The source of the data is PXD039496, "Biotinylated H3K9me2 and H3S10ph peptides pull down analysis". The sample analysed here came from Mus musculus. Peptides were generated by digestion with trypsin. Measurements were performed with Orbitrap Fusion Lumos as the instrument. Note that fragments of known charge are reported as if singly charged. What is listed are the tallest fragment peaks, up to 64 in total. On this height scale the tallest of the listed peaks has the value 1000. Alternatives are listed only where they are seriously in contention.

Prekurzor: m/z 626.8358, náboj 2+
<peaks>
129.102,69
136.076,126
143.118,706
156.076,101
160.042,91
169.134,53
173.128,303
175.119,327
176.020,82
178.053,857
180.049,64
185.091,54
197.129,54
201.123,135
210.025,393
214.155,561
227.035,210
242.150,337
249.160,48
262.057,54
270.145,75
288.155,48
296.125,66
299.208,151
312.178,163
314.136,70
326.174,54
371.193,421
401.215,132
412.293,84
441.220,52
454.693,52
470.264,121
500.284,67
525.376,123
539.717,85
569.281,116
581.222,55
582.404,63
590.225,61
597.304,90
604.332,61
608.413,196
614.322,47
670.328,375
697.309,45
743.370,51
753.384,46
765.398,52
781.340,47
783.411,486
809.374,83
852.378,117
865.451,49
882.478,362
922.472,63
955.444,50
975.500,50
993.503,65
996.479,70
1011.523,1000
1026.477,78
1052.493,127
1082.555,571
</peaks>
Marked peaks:
  143.118 a1
  175.119 y1
  214.155 a2
  242.150 b2
  312.178 y2
  371.193 b3
  441.220 y3
  470.264 b4
  569.281 y4
  670.328 y5
  765.398 y6-18
  783.411 y6
  865.451 y7-17
  882.478 y7
  993.503 y8-18
  1011.523 y8
  1082.555 y9
Top candidate: (cam)-LAEVLTQEHR (confidence 0.85)
Formula: C53H89N17O18; Theoretical neutral mass: 1251.6571 Da; Intensity explained: 53%; Organism: Mus musculus; Order not fixed by the main ion series: none